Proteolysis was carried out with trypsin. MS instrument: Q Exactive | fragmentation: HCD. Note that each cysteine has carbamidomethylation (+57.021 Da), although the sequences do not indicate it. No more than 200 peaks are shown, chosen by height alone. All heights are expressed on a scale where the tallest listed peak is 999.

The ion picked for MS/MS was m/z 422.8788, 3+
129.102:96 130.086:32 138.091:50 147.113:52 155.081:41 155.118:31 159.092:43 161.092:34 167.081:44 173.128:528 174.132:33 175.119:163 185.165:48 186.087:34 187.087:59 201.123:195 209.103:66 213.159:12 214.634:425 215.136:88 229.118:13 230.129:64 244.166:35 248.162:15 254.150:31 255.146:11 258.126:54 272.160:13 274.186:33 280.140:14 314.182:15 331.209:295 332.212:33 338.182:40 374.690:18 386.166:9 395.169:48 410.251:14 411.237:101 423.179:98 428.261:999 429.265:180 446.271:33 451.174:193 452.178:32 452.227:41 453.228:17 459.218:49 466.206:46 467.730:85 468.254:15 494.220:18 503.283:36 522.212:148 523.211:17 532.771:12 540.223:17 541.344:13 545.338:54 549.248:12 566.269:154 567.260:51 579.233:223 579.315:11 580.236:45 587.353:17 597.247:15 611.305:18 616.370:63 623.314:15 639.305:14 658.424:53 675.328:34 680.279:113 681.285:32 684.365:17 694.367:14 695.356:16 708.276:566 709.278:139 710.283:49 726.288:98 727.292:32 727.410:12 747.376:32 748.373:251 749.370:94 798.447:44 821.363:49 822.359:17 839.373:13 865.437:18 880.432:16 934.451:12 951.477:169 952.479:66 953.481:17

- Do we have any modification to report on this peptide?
  No, none.

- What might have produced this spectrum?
  #1 EMAHAGELPGVR (confidence 99%)

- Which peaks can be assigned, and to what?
  428.261 [y(4)] | 708.276 [b(7)-H2O] | 214.634 [y(4)²⁺] | 331.209 [y(3)] | 579.233 [b(6)-H2O] | 451.174 [b(4)-H2O] | 429.265 [y(4)+i] | 175.119 [y(1)] | 522.212 [b(5)-H2O] | 709.278 [b(7)-H2O+i] | 411.237 [y(4)-NH3] | 726.288 [b(7)] | 215.136 [y(4)²⁺+i] | 209.103 [internal AH] | 710.283 [b(7)-H2O+2i] | 821.363 [b(8)-H2O] | 395.169 [internal HAGE] | 580.236 [b(6)-H2O+i] | 798.447 [y(8)] | 155.081 [internal PG] | 274.186 [y(2)] | 332.212 [y(3)+i] | 727.292 [b(7)+i] | 452.178 [b(4)-H2O+i] | 254.150 [internal PGV] | 540.223 [b(5)] | 523.211 [b(5)-H2O+i] | 314.182 [y(3)-NH3] | 597.247 [b(6)] | 468.254 [y(9)²⁺] | 410.251 [y(4)-H2O] | 280.140 [internal AHA] | 839.373 [b(8)] | 541.344 [y(5)] | 727.410 [y(7)]

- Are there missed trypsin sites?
  There are none.

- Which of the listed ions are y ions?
  y1, y2, y3, y4, y5, y7, y8 and y9.

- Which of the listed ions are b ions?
  b5, b6, b7 and b8.